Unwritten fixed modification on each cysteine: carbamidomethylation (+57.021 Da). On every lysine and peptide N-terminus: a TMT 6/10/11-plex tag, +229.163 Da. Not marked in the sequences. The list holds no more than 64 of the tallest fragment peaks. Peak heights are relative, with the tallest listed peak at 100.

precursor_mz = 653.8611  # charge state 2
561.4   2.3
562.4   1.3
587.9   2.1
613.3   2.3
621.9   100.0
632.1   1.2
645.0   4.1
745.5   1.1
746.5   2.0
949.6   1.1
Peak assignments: 613.3 (b4); 645.0 (p-H2O^2)
Likeliest peptide: QALAWM(+15.99)VSR
P(correct): 90%
Mods: oxidation on M6
Molecular formula: C55[13C]4H96N15[15N]O15S
Theoretical neutral mass: 1305.7066 Da
Intensity explained: 5%
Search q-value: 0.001
Source protein: Helicase-like transcription factor (HLTF, Q14527)
Residues: 246-254
Protein's organism: Homo sapiens
Order not shown by the fragments: Q1-A4, W5-R9

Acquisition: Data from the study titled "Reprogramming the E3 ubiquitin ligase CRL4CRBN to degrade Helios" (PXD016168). The sample under study is from Homo sapiens. Sample details: run type: fraction series; strain: Jurkat; material: cells; health: T-cell acute lymphoblastic leukemia cell line; time: 4 hours; tmt channels: vehicle (DMSO) x3, ALV1 1 µM, ALV2 1 µM; fraction: 16. The proteins underwent trypsin digestion. Acquisition: CID on Orbitrap Fusion Lumos. Fragment m/z values are accurate only to about 0.5.